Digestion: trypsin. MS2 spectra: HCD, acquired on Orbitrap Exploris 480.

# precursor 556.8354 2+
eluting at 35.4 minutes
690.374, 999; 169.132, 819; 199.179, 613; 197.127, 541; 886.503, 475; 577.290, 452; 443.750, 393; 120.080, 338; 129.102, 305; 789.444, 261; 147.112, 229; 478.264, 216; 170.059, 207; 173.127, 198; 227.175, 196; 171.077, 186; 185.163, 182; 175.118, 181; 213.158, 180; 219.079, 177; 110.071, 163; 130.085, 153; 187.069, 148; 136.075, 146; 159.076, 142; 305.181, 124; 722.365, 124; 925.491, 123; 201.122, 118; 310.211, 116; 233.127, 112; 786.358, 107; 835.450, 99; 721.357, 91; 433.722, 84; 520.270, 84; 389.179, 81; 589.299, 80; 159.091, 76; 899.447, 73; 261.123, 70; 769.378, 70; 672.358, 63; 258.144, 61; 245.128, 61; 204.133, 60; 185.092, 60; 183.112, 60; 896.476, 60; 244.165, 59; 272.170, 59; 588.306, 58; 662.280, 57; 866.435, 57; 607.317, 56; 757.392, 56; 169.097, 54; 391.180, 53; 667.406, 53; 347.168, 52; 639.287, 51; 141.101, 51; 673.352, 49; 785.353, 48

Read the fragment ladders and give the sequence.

The precursor sits at m/z 556.8354 with charge 2+, so the neutral mass is 1111.656 Da.

y series, C-terminal residue first, counted from water plus a proton (19.018):
y1 147.112: +128.094 = K
y2 204.133: +57.021 = G
y3 305.181: +101.048 = T
y5 520.270: +215.089 = tentatively N + T, or Q + S, order unknown
y6 577.290: +57.020 = G
y7 690.374: +113.084 = L/I
y8 789.444: +99.070 = V
y9 886.503: +97.059 = P
MH+ exceeds the last y ion by 226.16, corresponding to a mass that would fit L/I + L/I

These singly charged ions give only part of the sequence: [226.16]PVLG[215.089]TGK. L = Leu or Ile.

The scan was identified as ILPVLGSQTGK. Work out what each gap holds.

226.16 Da is IL, whose residues add up to 226.168.
215.089 Da is SQ, whose residues add up to 215.091.
Whole peptide: calculated 1111.660 Da, measured 1111.656.

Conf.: 0.99
Peak identities:
ion	m/z
y1-H2O	129.102
y1-NH3	130.085
y1	147.112
a2	199.179
y2	204.133
b2	227.175
internal-LGS	258.144
y3	305.181
internal-LPV	310.211
y9 2+	443.750
y5	520.270
y6	577.290
y7-H2O	672.358
y7-NH3	673.352
y7	690.374
y8	789.444
y9	886.503